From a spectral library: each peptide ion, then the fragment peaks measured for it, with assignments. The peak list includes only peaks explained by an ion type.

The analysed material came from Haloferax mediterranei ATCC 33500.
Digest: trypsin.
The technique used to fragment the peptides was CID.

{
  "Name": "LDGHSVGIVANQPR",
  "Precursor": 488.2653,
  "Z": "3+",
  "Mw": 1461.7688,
  "mz_values": [70.0636,72.0801,86.0957,87.1007,110.0711,175.1165,272.1729,342.6913,400.2306,475.2580,514.2709,585.3111,666.3242,675.3448,684.3741,761.3974,779.4018,878.4761,1063.5531],
  "intensity_values": [83,1000,379,79,87,77,150,162,76,75,198,786,247,53,212,62,186,48,44],
  "ion": ["imm. P","imm. V","imm. L/I","imm. L/I 13C","imm. H","y1+","y2+","y6++","y3+","b10++","y4+","y5+","b7+","y13++","y6+","b8-H2O+","b8+","b9+","b11+"]
}
Confidence: 0.99